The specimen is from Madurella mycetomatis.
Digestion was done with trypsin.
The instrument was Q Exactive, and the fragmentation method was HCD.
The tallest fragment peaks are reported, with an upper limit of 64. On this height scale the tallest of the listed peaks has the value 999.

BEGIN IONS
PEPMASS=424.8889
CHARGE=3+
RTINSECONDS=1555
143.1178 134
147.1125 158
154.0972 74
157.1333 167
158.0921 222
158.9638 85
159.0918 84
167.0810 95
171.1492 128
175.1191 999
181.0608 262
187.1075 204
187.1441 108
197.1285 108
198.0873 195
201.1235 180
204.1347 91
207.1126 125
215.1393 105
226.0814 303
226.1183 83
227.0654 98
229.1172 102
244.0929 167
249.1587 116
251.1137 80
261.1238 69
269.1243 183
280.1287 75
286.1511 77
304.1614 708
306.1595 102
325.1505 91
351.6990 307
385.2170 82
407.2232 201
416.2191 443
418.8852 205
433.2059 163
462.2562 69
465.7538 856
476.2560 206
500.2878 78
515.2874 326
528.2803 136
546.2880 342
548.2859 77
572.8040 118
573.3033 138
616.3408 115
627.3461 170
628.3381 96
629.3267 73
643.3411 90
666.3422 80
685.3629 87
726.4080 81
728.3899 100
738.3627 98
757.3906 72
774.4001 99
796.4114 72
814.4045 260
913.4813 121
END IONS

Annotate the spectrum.
175.12,y(1)
304.16,y(2)
433.21,y(3)
546.29,y(4)
351.70,y(5)^2
416.22,y(6)^2
465.75,y(7)^2
515.29,y(8)^2
572.80,y(9)^2
244.09,b(2)
158.09,y(1)-17
286.15,y(2)-18
528.28,y(4)-18
685.36,y(5)-17
814.40,y(6)-17
913.48,y(7)-17
226.08,b(2)-18
227.07,b(2)-17
325.15,b(3)-18
418.89,precursor-18^3
201.12,internal VE-28
229.12,internal VE
385.22,internal VER
573.30,y(9)^2 iso1

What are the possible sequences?
QDVVERLEER (confidence 99%)

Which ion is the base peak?
The peak at m/z 175.1191 is the ion y(1), which here means the last residue (R), charge 1+.

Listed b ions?
b2.

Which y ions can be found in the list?
y1, y2, y3, y4, y5, y6, y7, y8 and y9.